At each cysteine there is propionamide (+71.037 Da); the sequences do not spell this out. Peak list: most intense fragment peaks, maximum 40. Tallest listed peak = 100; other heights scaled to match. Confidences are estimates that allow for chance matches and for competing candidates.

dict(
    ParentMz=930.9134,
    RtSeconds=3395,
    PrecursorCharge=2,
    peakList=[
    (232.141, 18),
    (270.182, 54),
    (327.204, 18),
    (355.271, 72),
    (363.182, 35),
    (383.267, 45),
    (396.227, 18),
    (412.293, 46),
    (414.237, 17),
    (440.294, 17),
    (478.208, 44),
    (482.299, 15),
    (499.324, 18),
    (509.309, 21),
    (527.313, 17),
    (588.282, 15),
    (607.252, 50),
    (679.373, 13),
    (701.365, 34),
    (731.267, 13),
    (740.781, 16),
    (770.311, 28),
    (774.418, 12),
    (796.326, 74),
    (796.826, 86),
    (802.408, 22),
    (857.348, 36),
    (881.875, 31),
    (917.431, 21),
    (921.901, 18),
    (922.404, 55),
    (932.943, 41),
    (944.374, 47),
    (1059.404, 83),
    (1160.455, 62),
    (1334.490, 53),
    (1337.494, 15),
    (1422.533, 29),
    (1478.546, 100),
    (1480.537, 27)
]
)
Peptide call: VGLIGSCTN[+0.9840]SSYEDMGR
Est. probability: 0.99
Runners-up: none in contention
Mods: deamidation on N9; Chemical formula: C75H121N21O30S2; Calculated monoisotopic mass: 1859.8030 Da; Mass error: +5.0 ppm; Explained intensity: 82%; Backbone bonds with an ion: 13 of 16; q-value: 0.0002; From protein: Aconitate hydratase, mitochondrial (ACO2, Q99798); Organism: Homo sapiens; Observed mass: 1859.812 Da; Order taken from the database: V1-L3, G16-R17
Identified fragments:
| m/z | ion |
|---|---|
| 232.141 | y2+ |
| 363.182 | y3+ |
| 478.208 | y4+ |
| 607.252 | y5+ |
| 770.311 | y6+ |
| 857.348 | y7+ |
| 944.374 | y8+ |
| 1059.404 | y9+ |
| 1160.455 | y10+ |
| 1334.490 | y11+ |
| 1478.546 | y13+ |
| 796.326 | y14++ |
| 270.182 | b3+ |
| 383.267 | b4+ |
| 440.294 | b5+ |
| 527.313 | b6+ |
| 701.365 | b7+ |
| 802.408 | b8+ |
| 917.431 | b9+ |
| 731.267 | y13-NH3++ |
| 509.309 | b6-H2O+ |
| 355.271 | a4+ |
| 412.293 | a5+ |
| 499.324 | a6+ |
| 774.418 | a8+ |
| 921.901 | prec-H2O++ |
| 922.404 | prec-NH3++ |
| 796.826 | y14++ M+1 |

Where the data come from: The material is from Homo sapiens. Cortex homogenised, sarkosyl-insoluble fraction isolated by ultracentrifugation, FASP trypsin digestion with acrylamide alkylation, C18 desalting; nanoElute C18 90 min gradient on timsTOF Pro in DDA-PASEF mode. Peptides were generated by digestion with trypsin. Instrument = timsTOF Pro.